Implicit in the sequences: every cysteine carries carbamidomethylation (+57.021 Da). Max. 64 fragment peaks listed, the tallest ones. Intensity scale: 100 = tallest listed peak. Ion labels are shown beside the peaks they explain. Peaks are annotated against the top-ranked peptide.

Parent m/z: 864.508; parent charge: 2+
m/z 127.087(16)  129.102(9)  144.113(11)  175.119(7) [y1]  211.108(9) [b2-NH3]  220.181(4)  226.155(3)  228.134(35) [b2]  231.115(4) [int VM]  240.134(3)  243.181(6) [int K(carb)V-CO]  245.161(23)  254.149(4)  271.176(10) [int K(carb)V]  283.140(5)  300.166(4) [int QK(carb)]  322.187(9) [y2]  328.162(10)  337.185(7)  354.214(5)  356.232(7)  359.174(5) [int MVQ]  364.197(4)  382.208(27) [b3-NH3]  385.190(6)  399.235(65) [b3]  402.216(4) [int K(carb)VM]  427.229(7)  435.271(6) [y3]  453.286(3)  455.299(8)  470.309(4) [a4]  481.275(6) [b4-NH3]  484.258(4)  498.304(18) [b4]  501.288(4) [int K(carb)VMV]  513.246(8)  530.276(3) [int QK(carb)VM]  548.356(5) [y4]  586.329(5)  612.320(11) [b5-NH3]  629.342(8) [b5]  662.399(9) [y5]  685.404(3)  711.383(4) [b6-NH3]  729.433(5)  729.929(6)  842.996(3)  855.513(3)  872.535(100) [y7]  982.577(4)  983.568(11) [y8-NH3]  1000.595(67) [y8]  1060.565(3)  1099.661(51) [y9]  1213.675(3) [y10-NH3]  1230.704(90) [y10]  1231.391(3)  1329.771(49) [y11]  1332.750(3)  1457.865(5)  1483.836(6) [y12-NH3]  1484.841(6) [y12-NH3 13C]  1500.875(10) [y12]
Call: VQK(carb)VMVQPINLIFR
ID confidence: 90%
Mods: carbamylation on K3
Chemical formula: C79H134N22O19S
Monoisotopic mass: 1726.9916 Da
Share of listed intensity explained: 77%
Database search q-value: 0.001
From protein: Small nuclear ribonucleoprotein E (SNRPE, P62304)
Residues: 10-23
Organism: Homo sapiens

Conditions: Source species: Homo sapiens. Proteolysis was carried out with trypsin. How were the spectra acquired? On Q Exactive HF, using HCD.